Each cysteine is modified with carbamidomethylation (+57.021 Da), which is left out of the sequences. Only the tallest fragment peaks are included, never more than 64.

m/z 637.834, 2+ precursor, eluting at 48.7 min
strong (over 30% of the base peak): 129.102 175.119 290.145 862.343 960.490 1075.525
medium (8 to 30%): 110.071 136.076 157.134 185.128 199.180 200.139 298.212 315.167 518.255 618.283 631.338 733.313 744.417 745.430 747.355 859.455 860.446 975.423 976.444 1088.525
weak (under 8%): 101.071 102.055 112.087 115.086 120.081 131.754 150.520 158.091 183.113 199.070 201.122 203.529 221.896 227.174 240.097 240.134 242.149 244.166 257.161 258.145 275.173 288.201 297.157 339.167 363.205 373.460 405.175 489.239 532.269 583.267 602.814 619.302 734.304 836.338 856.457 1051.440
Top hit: AKDTDLLLDDR, 0.99
PTMs: none; Species: Drosophila melanogaster; Order not shown by the fragments: A1-K2
Fragment ions: 112.087 = imm(R-17), 158.091 = y1-17, 175.119 = y1, 183.113 = b2-17, 200.139 = b2, 290.145 = y2, 297.157 = b3-18, 315.167 = b3, 405.175 = y3, 518.255 = y4, 631.338 = y5, 744.417 = y6, 859.455 = y7, 960.490 = y8, 1075.525 = y9
Looks chimeric with: AILIEDEGEQR (2+, m/z 636.83): 185.128 = b2, 298.212 = b3, 489.239 = y4, 618.283 = y5, 733.313 = y6, 1088.525 = y9

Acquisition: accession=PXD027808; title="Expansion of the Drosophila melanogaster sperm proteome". Material from Drosophila melanogaster was analysed. The sample: strain: w1118; material: sperm from seminal vesicles; time: 7 days old; medium: cornmeal medium. Enzyme: trypsin. Run on Q Exactive.